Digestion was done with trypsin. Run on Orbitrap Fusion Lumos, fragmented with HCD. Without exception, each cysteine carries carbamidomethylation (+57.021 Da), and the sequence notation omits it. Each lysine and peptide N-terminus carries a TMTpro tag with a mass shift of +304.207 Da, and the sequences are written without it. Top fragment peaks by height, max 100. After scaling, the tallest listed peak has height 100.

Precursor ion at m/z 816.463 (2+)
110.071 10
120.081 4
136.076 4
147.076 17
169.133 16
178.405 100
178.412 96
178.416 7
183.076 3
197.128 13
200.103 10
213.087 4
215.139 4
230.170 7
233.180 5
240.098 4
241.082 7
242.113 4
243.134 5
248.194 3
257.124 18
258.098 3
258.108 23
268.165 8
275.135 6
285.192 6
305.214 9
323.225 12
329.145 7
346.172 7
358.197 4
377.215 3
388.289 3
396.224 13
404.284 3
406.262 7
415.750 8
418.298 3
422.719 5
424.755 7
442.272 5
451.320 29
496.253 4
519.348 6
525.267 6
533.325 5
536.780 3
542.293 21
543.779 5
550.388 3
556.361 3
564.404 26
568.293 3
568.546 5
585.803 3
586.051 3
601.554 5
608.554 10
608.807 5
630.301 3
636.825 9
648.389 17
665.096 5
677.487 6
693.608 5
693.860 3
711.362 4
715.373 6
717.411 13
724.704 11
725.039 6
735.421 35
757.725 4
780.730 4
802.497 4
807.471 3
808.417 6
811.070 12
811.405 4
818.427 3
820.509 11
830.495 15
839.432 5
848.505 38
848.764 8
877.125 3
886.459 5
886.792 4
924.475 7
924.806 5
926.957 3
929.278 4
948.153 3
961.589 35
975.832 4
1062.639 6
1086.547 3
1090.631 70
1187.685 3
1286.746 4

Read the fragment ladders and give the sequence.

The 2+ precursor at m/z 816.463 corresponds to a neutral mass of 1630.911 Da.

The y series goes from the C-terminus, and its starting value is water plus a proton (19.018):
y1 147.076: +128.058 = Q
y2 275.135: +128.059 = Q
y3 346.172: +71.037 = A
y5 542.293: +196.121 = a gap consistent with P + V
MH+ exceeds the last y ion by 1089.63, corresponding to a gap, left open

Take a proton (1.007) as the start and read the b series from the N-terminus:
b1 406.262: +405.255 = T with the terminal +304.21
b2 519.348: +113.086 = L/I
b3 648.389: +129.041 = E
b4 735.421: +87.032 = S
b5 848.505: +113.084 = L/I
b6 961.589: +113.084 = L/I
b7 1090.631: +129.042 = E
b8 1187.685: +97.054 = P
b9 1286.746: +99.061 = V
From: last b ion; to: whole peptide (MH+ - H2O); difference: 327.16 = a gap, left open

The matching peptide is TIESILEPVAQQ; 1630.910 Da is its calculated mass. The masses do not tell L from I, so that choice is not read from the ladders.

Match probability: 99%
Ion assignments:
147.076  y1
257.124  y2-H2O
258.108  y2-NH3
268.165  int. PVA
275.135  y2
305.214  whole tag
329.145  y3-NH3
346.172  y3
396.224  int. PVAQ
406.262  b1
519.348  b2
525.267  y5-NH3
542.293  y5
648.389  b3
717.411  b4-H2O
735.421  b4
820.509  a5
830.495  b5-H2O
848.505  b5
961.589  b6
1062.639  a7
1090.631  b7
1187.685  b8
1286.746  b9